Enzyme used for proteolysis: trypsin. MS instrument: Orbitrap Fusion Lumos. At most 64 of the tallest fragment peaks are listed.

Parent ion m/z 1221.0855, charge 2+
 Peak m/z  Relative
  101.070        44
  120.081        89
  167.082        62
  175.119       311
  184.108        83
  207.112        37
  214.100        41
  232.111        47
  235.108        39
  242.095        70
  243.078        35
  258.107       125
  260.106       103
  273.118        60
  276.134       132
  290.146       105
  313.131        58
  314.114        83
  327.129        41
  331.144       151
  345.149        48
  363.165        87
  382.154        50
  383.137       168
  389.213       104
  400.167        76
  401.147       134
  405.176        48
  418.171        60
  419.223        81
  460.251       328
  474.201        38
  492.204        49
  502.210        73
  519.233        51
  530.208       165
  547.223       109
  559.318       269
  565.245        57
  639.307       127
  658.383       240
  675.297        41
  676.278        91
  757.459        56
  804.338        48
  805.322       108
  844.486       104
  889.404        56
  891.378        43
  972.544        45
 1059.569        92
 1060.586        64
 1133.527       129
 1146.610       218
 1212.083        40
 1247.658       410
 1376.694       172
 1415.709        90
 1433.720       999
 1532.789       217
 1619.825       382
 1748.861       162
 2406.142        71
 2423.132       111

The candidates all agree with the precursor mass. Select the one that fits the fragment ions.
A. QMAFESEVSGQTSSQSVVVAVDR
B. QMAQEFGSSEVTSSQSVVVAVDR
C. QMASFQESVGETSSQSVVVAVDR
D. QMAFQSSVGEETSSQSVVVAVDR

The answer is QMASFQESVGETSSQSVVVAVDR, option C. Match counts for b and y ions: 14 for A, 14 for B, 21 for C and 16 for D.

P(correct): 0.99
Peak annotations: 1433.72 is y14, 1247.66 is y12, 1619.83 is y16, 460.25 is y4, 175.12 is y1, 559.32 is y5, 658.38 is y6, 1146.61 is y11, 1532.79 is y15, 1376.69 is y13, 1748.86 is y17, 331.14 is b3, 401.15 is b4-NH3, 276.13 is FQ internal, 258.11 is QE internal, 805.32 is b7-NH3, 290.15 is y2, 389.21 is y3, 844.49 is y8, 260.11 is b2, 1059.57 is y10, 676.28 is b6-NH3, 1415.71 is y14-H2O, 120.08 is imm F, 363.17 is SFQ internal, 314.11 is b3-NH3, 400.17 is b4-H2O, 242.10 is b2-H2O, 418.17 is b4, 273.12 is y2-NH3, 313.13 is b3-H2O, 565.25 is b5, 757.46 is y7, 492.20 is SFQE internal, 405.18 is FQE internal, 804.34 is b7-H2O, 232.11 is a2, 972.54 is y9, 101.07 is a1, 675.30 is b6-H2O, 1212.08 is prec-H2O++, 235.11 is SF internal, 207.11 is SF-CO internal, 243.08 is b2-NH3